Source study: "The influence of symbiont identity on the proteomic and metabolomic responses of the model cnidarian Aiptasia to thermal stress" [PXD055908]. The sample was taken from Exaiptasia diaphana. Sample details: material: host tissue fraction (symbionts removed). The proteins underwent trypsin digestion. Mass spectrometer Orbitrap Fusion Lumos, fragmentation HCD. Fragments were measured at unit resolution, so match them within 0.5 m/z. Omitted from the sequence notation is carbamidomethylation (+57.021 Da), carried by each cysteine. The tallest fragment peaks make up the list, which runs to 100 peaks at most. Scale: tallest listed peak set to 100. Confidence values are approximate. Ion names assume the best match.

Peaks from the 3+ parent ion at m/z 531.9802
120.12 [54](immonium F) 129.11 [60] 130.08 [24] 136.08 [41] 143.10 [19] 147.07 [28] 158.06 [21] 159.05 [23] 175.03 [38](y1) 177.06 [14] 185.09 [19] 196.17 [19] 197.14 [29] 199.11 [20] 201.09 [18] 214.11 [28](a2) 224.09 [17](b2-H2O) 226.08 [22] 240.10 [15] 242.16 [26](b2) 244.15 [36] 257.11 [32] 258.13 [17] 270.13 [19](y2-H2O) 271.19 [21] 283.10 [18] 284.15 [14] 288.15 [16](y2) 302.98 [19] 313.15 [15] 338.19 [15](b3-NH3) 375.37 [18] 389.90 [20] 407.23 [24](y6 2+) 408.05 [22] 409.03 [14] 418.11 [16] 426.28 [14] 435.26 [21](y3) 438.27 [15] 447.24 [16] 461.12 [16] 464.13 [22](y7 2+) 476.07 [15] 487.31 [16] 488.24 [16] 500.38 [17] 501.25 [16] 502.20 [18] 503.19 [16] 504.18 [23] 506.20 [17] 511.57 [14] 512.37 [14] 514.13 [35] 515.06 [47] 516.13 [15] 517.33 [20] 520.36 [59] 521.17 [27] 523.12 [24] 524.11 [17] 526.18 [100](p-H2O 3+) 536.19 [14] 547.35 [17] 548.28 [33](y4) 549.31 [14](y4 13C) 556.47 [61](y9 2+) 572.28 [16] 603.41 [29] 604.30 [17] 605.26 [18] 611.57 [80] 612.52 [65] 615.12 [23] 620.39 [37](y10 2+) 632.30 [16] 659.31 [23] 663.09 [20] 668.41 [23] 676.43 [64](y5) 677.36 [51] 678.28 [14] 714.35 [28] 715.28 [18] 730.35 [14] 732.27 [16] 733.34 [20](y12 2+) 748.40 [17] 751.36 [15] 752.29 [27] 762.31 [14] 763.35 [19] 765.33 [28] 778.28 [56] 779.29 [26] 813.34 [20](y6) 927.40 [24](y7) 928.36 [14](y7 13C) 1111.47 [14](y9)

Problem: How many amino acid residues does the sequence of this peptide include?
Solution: 13 residues.

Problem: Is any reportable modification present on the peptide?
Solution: Nope.

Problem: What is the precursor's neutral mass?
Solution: 1592.919 Da, where the mass equals 3 times (m/z − 1.00728).

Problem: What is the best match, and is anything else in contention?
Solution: QLIQALNHQLFIR
Confidence: 0.99

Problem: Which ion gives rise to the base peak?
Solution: At m/z 526.18: p-H2O 3+, corresponding to the whole peptide after loss of water.